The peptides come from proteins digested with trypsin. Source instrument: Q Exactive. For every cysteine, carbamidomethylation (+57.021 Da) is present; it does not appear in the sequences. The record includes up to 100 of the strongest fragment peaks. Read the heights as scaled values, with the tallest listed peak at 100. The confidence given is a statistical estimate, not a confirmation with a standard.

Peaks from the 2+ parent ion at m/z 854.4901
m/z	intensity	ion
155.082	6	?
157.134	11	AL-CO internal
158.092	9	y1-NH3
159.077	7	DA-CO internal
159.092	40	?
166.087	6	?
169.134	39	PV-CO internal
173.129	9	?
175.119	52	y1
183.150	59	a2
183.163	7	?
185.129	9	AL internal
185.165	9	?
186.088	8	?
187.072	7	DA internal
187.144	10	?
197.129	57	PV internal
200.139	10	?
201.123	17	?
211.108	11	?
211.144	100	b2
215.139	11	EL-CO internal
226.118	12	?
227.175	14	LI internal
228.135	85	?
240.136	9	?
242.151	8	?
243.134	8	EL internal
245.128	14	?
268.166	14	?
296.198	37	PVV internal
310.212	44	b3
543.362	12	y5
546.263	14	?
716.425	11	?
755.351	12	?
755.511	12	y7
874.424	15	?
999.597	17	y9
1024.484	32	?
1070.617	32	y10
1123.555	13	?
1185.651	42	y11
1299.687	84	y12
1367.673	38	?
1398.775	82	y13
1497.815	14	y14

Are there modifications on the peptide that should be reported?
No, none to report.

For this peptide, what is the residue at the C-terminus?
R = arginine.

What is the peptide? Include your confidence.
LPVVNDADELVALIAR - confident